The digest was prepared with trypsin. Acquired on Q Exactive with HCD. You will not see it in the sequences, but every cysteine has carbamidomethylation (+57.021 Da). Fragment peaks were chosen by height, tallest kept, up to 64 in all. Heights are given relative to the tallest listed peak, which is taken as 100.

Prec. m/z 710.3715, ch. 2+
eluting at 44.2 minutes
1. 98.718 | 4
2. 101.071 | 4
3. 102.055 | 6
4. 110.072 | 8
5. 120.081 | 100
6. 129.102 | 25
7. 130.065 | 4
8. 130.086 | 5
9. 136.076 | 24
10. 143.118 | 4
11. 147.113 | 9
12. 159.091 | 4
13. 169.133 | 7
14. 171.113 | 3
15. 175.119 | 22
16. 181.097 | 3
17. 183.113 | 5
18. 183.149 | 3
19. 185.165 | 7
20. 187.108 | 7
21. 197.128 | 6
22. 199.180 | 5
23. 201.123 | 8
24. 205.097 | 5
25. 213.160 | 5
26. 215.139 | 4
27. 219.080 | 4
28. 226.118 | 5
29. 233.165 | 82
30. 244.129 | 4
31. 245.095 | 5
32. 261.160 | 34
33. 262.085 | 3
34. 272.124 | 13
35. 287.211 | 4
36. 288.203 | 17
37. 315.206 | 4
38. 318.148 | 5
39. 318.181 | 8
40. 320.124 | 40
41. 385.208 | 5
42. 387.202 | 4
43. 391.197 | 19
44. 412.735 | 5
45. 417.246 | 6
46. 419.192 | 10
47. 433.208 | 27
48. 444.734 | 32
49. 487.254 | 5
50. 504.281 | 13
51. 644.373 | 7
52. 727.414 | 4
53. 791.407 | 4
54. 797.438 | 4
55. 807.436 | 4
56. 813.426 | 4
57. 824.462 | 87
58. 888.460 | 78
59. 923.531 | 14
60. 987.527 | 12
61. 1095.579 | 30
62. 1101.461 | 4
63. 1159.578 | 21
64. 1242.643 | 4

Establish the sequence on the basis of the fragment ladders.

For the precursor at m/z 710.3715 in charge state 2+, the neutral mass is 1418.728 Da.

y ladder, starting at 19.018 for water plus a proton, read from the C-terminus:
y1 175.119: +156.101 = R
y2 288.203: +113.084 = L/I
y3 417.246: +129.043 = E
y5 644.373: +227.127 = a gap that could be A + R, or L/I + N, or Q + V
y6 791.407: +147.034 = M(+15.99)
y7 888.460: +97.053 = P
y8 987.527: +99.067 = V
y10 1159.578: +172.051 = a gap that could be D + G
MH+ minus the last y ion: 260.16 = a gap that could be F + L/I

Beginning at a proton (1.007), read the b ions from the N-terminus:
b2 261.160: +260.153 = a gap that could be F + L/I
b3 318.181: +57.021 = G
b4 433.208: +115.027 = D

Combined: <260.153>GDVPM[+15.9949]<227.127>ELR. These steps give only the mass of each gap. L = Leu or Ile.

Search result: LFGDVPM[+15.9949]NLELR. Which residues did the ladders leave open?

Gap 260.153 -> LF (260.152)
Gap 227.127 -> NL (227.127)
Its calculated mass is 1418.723 Da, and the precursor gives 1418.728.

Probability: 99%
Peak annotations:
imm E: 102.055
imm F: 120.081
VP-28 internal: 169.133
y1: 175.119
VP internal: 197.128
FG internal: 205.097
a2: 233.165
PM[+15.9949] internal: 245.095
b2: 261.160
M[+15.9949]N internal: 262.085
GDV internal: 272.124
y2: 288.203
b3: 318.181
FGD internal: 320.124
y6-18^2+: 387.202
y7-64^2+: 412.735
y3: 417.246
FGDV internal: 419.192
b4: 433.208
y7^2+: 444.734
y5: 644.373
y6-64: 727.414
y6: 791.407
y7-64: 824.462
y7: 888.460
y8-64: 923.531
y8: 987.527
y10-64: 1095.579
y10: 1159.578
y11-64: 1242.643